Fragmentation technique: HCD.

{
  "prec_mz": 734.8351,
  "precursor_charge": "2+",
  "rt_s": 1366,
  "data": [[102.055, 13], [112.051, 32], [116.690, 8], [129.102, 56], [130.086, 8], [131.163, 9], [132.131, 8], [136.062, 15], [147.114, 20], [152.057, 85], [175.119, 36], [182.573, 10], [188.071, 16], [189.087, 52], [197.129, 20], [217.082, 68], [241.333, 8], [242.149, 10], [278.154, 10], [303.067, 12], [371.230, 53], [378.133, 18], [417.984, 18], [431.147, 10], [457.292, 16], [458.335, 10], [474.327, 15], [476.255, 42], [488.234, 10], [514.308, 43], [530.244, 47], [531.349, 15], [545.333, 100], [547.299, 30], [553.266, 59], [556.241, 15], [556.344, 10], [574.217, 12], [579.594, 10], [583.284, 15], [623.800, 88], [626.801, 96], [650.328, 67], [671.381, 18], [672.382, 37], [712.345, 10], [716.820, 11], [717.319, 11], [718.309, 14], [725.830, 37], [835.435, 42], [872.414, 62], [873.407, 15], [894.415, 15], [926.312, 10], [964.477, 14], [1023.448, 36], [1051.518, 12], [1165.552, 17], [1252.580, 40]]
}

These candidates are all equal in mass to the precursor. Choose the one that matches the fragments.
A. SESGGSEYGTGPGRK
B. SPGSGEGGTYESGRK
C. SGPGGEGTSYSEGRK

Option A: SESGGSEYGTGPGRK.

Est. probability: 0.99
Fragment annotation: 102.06 immonium E, 129.10 y1-H2O, 130.09 y1-NH3, 147.11 y1, 189.09 a2, 217.08 b2, 457.29 y4, 514.31 y5, 583.28 y12(2+), 626.80 y13(2+), 672.38 y7, 725.83 precursor-H2O(2+), 835.44 y8, 964.48 y9, 1051.52 y10, 1165.55 y12, 1252.58 y13